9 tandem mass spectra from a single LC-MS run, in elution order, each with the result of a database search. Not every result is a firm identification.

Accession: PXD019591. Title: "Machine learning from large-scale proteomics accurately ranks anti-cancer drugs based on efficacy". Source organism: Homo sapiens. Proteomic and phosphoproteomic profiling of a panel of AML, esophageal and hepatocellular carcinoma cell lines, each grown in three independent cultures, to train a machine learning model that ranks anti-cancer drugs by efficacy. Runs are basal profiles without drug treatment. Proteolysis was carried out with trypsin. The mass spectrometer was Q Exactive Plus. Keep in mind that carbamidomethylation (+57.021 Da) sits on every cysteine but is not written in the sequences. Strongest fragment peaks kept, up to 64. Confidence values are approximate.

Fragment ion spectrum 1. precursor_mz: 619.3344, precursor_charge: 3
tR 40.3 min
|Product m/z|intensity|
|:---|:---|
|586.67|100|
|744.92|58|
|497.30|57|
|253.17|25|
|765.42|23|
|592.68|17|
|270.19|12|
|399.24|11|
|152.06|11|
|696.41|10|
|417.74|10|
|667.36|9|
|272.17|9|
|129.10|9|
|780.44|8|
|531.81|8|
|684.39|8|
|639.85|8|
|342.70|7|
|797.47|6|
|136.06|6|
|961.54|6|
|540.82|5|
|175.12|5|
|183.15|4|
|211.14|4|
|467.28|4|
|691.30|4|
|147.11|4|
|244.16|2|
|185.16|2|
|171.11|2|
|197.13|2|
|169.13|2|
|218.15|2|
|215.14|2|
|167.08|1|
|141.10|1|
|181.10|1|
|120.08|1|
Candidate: LRPITDS[+79.9663]PVLGAQRPR
Probability: 0.98
Peak labels:
169.13	int(PV-CO)
171.11	int(LG)
175.12	y1
183.15	int(PI-CO)
197.13	int(PV)
211.14	int(PI)
215.14	int(IT)
253.17	b2-NH3
270.19	b2
272.17	y2
342.70	y6 2+
399.24	y7 2+
497.30	y9 2+
531.81	y10-H3PO4 2+
586.67	prec-H3PO4 3+
639.85	y12-H3PO4 2+
667.36	y6-NH3
684.39	y6
744.92	y14-H3PO4 2+
765.42	b7-H3PO4
780.44	y7-NH3
797.47	y7
961.54	b9-H3PO4

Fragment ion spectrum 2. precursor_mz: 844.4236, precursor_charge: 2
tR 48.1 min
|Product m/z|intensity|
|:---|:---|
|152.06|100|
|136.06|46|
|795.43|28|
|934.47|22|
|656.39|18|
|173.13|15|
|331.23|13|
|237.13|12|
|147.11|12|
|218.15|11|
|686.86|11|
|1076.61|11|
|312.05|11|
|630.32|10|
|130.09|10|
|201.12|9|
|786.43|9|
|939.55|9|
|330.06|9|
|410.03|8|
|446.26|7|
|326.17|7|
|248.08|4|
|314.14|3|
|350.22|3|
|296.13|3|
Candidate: SIQGQHTIS[+79.9663]PLDLAK
Probability: 0.85
Also possible: SIQGQHT[+79.9663]ISPLDLAK (prob. 0.15)
Peak labels, assuming the first:
130.09	y1-NH3
147.11	y1
173.13	a2
201.12	b2
218.15	y2
314.14	int(QGQ)
326.17	int(PLD)
331.23	y3
446.26	y4
630.32	b12-H3PO4 2+
656.39	y6
686.86	b13-H3PO4 2+
795.43	prec-H3PO4 2+
934.47	b9-H3PO4
939.55	y9-H3PO4
1076.61	y10-H3PO4

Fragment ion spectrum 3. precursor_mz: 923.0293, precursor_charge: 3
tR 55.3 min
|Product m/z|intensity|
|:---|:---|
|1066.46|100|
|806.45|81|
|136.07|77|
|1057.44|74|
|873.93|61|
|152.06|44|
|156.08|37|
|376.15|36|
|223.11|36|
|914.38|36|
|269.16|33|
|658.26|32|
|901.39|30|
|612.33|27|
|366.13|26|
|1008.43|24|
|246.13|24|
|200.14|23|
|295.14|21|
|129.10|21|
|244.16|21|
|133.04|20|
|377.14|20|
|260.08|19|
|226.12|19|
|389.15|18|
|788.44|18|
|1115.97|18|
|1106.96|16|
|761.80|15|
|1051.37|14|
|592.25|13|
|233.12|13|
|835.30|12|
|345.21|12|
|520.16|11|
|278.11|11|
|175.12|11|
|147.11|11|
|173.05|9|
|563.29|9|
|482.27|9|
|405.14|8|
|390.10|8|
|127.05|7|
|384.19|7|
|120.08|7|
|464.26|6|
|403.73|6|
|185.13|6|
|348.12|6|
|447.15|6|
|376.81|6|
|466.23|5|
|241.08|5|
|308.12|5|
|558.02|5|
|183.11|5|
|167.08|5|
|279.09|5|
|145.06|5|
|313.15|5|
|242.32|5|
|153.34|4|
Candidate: GDSYDPYDFS[+79.9663]DTEEEMPQVHTPK
Probability: 0.50
Also possible: GDSYDPYDFSDT[+79.9663]EEEMPQVHTPK (prob. 0.40)
Peak labels, assuming the first:
120.08	imm F
129.10	y1-H2O
145.06	a2
147.11	y1
173.05	b2
244.16	y2
260.08	b3
345.21	y3
348.12	int(DSY-H2O)
366.13	int(DSY)
376.15	int(YDP)
403.73	y7 2+
405.14	b4-H2O
464.26	y4-H2O
482.27	y4
520.16	b5-H2O
563.29	int(PQVHT)
788.44	y7-H2O
806.45	y7
1066.46	y18-H3PO4 2+

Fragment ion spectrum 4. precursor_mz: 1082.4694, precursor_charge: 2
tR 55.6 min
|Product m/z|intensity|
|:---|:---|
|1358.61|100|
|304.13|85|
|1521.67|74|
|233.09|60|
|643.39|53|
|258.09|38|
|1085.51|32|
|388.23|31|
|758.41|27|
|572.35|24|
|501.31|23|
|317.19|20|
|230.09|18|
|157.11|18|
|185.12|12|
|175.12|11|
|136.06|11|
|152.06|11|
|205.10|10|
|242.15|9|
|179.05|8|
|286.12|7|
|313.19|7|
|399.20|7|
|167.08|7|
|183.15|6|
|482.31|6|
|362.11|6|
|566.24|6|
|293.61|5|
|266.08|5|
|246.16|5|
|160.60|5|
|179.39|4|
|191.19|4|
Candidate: TMALQYGSES[+79.9663]EEDAALAAAR
Probability: 0.95
Peak labels:
175.12	y1
205.10	a2
233.09	b2
242.15	int(LQ)
246.16	y2
286.12	b3-H2O
304.13	b3
313.19	int(ALQ)
317.19	y3
388.23	y4
399.20	b4-H2O
501.31	y5
572.35	y6
643.39	y7
758.41	y8
1085.51	y11-H3PO4
1358.61	y14-H3PO4
1521.67	y15-H3PO4

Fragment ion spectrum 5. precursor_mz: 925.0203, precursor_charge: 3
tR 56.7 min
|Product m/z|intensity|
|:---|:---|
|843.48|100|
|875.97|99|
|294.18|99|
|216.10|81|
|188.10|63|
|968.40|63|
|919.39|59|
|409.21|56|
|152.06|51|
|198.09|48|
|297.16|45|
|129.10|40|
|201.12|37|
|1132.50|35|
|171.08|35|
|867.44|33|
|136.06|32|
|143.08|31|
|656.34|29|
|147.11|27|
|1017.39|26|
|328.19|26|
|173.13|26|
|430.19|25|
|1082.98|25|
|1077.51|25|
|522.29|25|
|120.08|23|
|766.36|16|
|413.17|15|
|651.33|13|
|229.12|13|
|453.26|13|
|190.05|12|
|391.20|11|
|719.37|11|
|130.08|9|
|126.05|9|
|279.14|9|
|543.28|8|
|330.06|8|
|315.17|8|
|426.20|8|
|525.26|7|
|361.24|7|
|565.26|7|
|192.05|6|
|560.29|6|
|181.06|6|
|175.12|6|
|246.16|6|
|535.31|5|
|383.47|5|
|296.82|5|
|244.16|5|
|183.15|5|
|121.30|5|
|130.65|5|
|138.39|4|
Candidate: NTVDLVTTCHIHS[+79.9663]S[+79.9663]S[+79.9663]DDEIDFK
Probability: 0.30
Also possible: NTVDLVT[+79.9663]TCHIHS[+79.9663]S[+79.9663]SDDEIDFK (prob. 0.15); NTVDLVT[+79.9663]TCHIHS[+79.9663]SS[+79.9663]DDEIDFK (prob. 0.10); NTVDLVTT[+79.9663]CHIHS[+79.9663]S[+79.9663]SDDEIDFK (prob. 0.10)
Peak labels, assuming the first:
120.08	imm F
129.10	y1-H2O
130.08	y1-NH3
147.11	y1
188.10	a2
198.09	b2-H2O
216.10	b2
294.18	y2
297.16	b3-H2O
315.17	b3
328.19	int(VDL)
391.20	y3-H2O
409.21	y3
413.17	b4-NH3
430.19	b4
522.29	y4
525.26	b5-H2O
543.28	b5
651.33	y5
766.36	y6

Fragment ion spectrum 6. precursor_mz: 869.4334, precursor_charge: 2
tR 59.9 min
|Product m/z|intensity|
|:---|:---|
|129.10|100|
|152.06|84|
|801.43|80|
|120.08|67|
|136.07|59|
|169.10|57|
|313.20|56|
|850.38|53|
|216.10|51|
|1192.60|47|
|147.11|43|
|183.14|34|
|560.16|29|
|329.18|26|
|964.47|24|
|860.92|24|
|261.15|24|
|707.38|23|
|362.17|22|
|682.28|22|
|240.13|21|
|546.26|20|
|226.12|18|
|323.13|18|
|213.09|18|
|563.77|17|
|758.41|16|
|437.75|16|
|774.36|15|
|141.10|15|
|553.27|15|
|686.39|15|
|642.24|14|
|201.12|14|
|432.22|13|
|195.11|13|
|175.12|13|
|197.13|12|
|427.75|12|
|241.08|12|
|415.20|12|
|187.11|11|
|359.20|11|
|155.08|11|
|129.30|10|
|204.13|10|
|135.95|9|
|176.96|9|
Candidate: [+43.0058]-LRPIYDYLDNGNNK
Probability: 0.75
Peak labels:
129.10	a1
147.11	y1
261.15	y2
313.20	b2
415.20	y4-NH3
432.22	y4
546.26	y5
686.39	b5
774.36	y7
801.43	b6
860.92	prec-NH3 2+
964.47	b7
1192.60	b9

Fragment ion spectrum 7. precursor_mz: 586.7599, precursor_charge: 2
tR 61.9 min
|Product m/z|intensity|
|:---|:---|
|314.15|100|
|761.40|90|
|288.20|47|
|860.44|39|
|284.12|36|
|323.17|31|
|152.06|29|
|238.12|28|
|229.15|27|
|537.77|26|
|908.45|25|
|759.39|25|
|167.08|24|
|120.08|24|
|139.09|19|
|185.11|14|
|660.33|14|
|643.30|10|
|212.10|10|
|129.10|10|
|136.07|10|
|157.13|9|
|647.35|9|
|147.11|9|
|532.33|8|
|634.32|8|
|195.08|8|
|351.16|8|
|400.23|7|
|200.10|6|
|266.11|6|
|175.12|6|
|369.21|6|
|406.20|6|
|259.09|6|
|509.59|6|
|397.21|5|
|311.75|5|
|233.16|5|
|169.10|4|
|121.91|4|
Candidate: S[+79.9663]PFNDRFPL
Probability: 0.99
Peak labels:
120.08	imm F
167.08	b2-H3PO4
229.15	y2
314.15	b3-H3PO4
532.33	y4
537.77	prec-H3PO4 2+
647.35	y5
761.40	y6

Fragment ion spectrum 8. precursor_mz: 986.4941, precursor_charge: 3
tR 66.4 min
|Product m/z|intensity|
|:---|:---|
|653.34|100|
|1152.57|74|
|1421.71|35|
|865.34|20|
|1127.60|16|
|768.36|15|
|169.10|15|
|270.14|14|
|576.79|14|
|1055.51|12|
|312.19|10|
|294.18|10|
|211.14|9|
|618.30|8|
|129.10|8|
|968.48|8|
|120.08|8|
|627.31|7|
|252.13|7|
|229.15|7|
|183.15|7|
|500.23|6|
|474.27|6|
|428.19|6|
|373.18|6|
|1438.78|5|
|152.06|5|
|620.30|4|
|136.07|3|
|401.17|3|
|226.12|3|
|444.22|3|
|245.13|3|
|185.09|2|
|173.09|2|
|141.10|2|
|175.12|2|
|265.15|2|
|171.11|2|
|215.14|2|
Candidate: IKDEPPPLS[+79.9663]PAPLTPATPSSLDPFFSR
Probability: 0.80
Also possible: IKDEPPPLSPAPLT[+79.9663]PATPSSLDPFFSR (prob. 0.10)
Peak labels, assuming the first:
120.08	imm F
141.10	int(PA-CO)
169.10	int(PA)
173.09	int(AT)
175.12	y1
183.15	int(PL-CO)
185.09	int(PS)
211.14	int(PL)
215.14	int(LT)
245.13	y2-NH3
252.13	int(TPA-H2O)
270.14	int(TPA)
294.18	int(PLT-H2O)
312.19	int(PLT)
500.23	int(PSSLD)
576.79	y10 2+
618.30	y11-H2O 2+
627.31	y11 2+
653.34	y5
768.36	y6
968.48	y8
1055.51	y9
1127.60	b11-H3PO4
1152.57	y10
1421.71	y13
1438.78	b14-H3PO4

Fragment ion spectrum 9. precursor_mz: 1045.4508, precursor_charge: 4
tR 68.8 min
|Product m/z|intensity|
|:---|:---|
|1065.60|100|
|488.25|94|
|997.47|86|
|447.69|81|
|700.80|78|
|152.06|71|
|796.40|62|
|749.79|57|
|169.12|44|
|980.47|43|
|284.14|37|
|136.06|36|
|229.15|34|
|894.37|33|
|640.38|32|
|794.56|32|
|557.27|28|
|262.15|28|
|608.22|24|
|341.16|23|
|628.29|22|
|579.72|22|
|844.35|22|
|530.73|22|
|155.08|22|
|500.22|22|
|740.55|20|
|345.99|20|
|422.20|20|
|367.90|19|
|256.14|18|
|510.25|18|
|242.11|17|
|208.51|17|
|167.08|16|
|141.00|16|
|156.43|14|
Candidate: QSHFPETLGPPSASS[+79.9663]PESPVLAASPEPWGPS[+79.9663]PAAS[+79.9663]PESR
Probability: 0.15
Also possible: QSHFPETLGPPSASSPES[+79.9663]PVLAASPEPWGPS[+79.9663]PAAS[+79.9663]PESR (prob. 0.15); QSHFPETLGPPSASSPESPVLAAS[+79.9663]PEPWGPS[+79.9663]PAAS[+79.9663]PESR (prob. 0.15)
Peak labels, assuming the first:
155.08	int(GP)
256.14	int(PW-CO)
262.15	y2
284.14	int(PW)
447.69	y8 2+
488.25	y4
500.22	b4
530.73	y10-H3PO4 2+
557.27	y5-H3PO4
579.72	y10 2+
608.22	y11 2+
700.80	y13-H3PO4 2+
749.79	y13 2+
796.40	y8-H3PO4
894.37	y8
997.47	b9